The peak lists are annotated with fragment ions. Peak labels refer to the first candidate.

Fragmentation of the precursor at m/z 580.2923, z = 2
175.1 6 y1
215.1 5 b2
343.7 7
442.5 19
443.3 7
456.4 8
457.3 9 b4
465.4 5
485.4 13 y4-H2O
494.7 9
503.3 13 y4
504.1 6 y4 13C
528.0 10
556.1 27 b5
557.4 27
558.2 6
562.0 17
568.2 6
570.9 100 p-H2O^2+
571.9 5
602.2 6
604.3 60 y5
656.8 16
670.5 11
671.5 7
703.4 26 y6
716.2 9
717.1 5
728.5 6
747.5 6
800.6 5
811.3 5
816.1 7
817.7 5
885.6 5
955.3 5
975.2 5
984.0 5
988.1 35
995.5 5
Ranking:
#1 VDEIVTC(+57.02)APR [99%]
Chemical formula: C48H82N14O17S; Theoretical neutral mass: 1158.5703 Da; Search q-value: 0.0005; Precursor neutral mass: 1158.570 Da

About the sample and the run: The analysed material came from Oryza sativa. Digestion enzyme: trypsin. Analysis was carried out on LTQ Orbitrap. Fragment tolerance: 0.5 m/z.